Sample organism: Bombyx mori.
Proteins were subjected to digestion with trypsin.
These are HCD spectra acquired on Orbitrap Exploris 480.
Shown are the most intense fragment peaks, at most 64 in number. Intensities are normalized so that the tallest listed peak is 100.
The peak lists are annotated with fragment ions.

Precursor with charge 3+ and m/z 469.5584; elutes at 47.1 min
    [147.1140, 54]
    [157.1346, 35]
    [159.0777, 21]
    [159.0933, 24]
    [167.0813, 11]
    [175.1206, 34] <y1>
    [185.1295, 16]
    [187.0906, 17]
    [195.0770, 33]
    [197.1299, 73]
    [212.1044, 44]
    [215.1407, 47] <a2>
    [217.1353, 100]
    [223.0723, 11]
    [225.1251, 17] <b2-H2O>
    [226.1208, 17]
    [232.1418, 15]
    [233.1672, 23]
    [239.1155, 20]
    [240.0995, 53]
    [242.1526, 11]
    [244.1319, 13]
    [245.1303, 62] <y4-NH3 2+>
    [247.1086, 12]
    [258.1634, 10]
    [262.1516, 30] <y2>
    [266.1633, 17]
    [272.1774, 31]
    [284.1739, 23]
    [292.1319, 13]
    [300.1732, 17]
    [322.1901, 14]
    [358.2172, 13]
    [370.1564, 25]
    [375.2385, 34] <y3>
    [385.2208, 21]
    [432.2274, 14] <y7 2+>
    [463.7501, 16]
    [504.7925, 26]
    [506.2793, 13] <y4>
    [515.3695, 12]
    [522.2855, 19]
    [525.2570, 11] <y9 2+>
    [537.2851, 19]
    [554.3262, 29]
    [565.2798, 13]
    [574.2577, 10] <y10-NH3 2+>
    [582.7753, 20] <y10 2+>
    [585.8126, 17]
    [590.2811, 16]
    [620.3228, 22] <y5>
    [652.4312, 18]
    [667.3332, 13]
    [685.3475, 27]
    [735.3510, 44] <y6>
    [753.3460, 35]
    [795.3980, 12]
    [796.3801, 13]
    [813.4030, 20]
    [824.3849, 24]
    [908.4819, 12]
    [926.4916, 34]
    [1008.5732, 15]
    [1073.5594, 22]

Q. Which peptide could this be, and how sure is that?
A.
* EIDADKDNMLSR (prob. 99%)

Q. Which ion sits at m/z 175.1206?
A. m/z 175.1206, ion y1, the last residue (R), charge 1+.

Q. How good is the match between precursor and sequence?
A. Calc. m/z 469.5575, error +1.9 ppm.

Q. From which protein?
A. peptidylprolyl isomerase (A0A8R2MB84), residues 143 to 154 (other genes whose proteins hold it: 2).